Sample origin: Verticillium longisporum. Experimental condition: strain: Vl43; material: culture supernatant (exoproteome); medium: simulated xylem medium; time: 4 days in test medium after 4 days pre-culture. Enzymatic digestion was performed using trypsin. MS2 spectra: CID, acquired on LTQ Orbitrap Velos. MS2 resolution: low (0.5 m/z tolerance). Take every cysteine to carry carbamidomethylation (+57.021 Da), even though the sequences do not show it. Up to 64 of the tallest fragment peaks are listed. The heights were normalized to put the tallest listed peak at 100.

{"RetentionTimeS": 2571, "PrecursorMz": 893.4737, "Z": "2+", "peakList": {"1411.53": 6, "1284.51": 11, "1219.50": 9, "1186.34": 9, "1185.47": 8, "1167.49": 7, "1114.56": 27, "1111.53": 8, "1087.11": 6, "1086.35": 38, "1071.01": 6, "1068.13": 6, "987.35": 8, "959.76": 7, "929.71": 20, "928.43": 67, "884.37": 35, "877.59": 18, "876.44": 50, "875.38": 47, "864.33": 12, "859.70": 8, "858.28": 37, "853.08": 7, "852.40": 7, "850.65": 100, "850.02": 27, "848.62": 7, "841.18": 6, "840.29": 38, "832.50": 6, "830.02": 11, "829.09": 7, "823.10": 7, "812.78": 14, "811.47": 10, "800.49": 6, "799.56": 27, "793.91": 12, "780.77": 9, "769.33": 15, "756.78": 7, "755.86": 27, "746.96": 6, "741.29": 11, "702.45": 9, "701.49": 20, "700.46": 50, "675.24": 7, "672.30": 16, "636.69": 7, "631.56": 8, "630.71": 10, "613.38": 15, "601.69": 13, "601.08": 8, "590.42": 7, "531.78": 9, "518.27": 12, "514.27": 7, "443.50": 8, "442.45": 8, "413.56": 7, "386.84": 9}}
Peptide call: AGFPEVASVEVPAGQSIK (prob. 0.99)
PTMs: none
Monoisotopic mass: 1784.9309 Da
Precursor mass error: +1.1 ppm
Backbone bonds with an ion: 7 of 17
Precursor neutral mass: 1784.933 Da
Specificity: one end was not made by the enzyme
Order not shown by the fragments: A1-F3, P4-E5, S8-V9, P12-K18
Matched peaks: b(6) = 601.08; b(7) = 672.30; y(7) = 700.46; y(7) iso1 = 701.49; b(8)-H2O = 741.29; y(15)-H2O++ = 746.96; y(15)++ = 755.86; y(8) = 799.56; y(8) iso1 = 800.49; b(9)-H2O = 840.29; b(9)-H2O iso1 = 841.18; b(9) or y(17)++ = 858.28; parent-H2O++ = 884.37; y(9) = 928.43; b(10) = 987.35; b(11) = 1086.35; y(11) = 1114.56; y(12)-H2O = 1167.49; y(12) = 1185.47; y(13) = 1284.51